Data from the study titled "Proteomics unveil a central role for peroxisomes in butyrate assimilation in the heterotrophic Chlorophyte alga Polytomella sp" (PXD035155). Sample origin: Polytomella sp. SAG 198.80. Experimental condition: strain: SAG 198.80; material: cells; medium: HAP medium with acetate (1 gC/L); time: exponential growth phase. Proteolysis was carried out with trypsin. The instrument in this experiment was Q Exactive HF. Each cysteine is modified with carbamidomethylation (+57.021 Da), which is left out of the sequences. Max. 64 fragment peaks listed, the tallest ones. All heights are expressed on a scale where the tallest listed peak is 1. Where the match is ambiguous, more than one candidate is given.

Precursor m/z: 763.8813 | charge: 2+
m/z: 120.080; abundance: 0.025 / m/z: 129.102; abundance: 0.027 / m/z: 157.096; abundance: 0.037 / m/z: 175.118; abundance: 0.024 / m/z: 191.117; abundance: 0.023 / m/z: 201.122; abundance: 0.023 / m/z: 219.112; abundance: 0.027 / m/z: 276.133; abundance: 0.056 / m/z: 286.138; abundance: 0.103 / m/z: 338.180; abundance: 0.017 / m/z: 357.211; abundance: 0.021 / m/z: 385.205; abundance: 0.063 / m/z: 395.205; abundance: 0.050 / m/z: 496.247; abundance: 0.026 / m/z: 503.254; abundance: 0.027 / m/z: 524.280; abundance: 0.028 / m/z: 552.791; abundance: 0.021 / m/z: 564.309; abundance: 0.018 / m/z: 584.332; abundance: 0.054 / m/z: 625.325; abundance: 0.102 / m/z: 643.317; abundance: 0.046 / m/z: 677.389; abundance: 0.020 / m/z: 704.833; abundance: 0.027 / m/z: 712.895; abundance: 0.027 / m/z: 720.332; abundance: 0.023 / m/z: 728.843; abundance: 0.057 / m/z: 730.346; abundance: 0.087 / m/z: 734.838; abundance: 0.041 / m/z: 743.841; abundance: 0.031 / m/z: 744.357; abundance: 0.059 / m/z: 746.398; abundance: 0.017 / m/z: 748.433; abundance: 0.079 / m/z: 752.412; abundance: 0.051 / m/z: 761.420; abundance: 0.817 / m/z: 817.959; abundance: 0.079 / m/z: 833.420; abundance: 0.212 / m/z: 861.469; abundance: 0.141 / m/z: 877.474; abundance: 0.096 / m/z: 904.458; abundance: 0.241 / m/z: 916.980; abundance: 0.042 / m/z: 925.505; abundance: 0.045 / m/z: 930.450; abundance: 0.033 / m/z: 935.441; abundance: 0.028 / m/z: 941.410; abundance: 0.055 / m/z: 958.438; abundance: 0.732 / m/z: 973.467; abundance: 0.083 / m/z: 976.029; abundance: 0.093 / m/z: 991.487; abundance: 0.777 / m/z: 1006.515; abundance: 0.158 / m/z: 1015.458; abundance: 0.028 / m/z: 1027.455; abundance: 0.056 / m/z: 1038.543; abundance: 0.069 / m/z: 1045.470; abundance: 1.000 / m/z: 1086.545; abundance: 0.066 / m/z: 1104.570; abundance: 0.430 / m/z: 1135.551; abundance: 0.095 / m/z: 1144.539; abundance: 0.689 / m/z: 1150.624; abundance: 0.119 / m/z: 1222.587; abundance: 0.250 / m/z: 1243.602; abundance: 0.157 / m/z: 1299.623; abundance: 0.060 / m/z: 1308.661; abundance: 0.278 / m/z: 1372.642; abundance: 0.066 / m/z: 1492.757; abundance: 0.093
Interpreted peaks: 120.080 [imm F], 175.118 [y1], 191.117 [a2], 219.112 [b2], 276.133 [b3], 496.247 [y9++], 524.280 [y4], 552.791 [y10++], 625.325 [y5], 833.420 [y7], 904.458 [y8], 991.487 [y9], 1104.570 [y10], 1308.661 [y12]
Best candidate: AFGFLSAAHTYVSR
Assignment confidence: 99%
PTMs: none
Chemical formula: C71H103N19O19
Calculated mass: 1525.7678 Da
Error: -12.9 ppm
Share of listed intensity explained: 27%
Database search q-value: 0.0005